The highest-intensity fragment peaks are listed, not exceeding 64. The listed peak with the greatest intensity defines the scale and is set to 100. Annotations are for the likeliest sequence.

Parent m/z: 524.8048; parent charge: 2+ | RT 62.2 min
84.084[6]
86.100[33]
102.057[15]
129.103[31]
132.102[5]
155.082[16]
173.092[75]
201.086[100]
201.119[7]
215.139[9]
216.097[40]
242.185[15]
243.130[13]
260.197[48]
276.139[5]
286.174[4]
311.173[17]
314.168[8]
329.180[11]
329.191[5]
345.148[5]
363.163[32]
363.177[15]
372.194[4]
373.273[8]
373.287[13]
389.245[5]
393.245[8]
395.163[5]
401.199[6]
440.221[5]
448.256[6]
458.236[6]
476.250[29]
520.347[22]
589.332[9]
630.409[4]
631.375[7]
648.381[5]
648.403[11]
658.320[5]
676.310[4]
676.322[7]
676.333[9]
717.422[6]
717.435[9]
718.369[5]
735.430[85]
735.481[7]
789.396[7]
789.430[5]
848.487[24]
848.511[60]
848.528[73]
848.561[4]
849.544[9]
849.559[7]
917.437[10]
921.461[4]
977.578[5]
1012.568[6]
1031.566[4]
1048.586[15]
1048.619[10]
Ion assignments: y1+ +L at 132.102; y2+ +K at 260.197; y3+ +L at 373.287; y4+ +F at 520.347; y5+ +Q at 648.403; y6+ +S at 735.430; y7+ +I at 848.528; y8+ +E at 977.578; b2+ +AE at 201.086; b3+ +I at 314.168; b4+ +S at 401.199; b6+ +QF at 676.333; b7+ +L at 789.430; y2-H2O+ at 242.185; y5-NH3+ at 631.375; y6-H2O+ at 717.435; b6-H2O+ at 658.320; a2+ at 173.092; a3+ at 286.174; internal EI-CO at 215.139; internal SQ at 216.097; internal EI at 243.130; internal QF at 276.139; internal ISQ-H2O at 311.173; internal ISQ at 329.180; internal SQF at 363.163; internal ISQF at 476.250; E immonium at 102.057; y7+ M+1 at 849.544
Putative IDs:
1) AEISQFLKL (very strong, 99%)
Modified residues: none
Chemical formula: C49H81N11O14
Theoretical neutral mass: 1047.5964 Da
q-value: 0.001
Protein match: ADP-ribosylation factor-like protein 5A (ARL5A, Q9Y689)
Order taken from the database: none

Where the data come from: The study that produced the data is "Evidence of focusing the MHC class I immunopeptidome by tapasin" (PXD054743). organism=Homo sapiens. Recorded for this sample: strain: LCL 721.220; material: B-lymphoblast cell line; genotype: HLA-B*44:05 W147A mutant with tapasin; extract: MHC class I immunoaffinity purified peptides, acid eluted; fraction: 3. The peptides under study were measured in the absence of a protease digestion step. Instrument | TripleTOF 5600.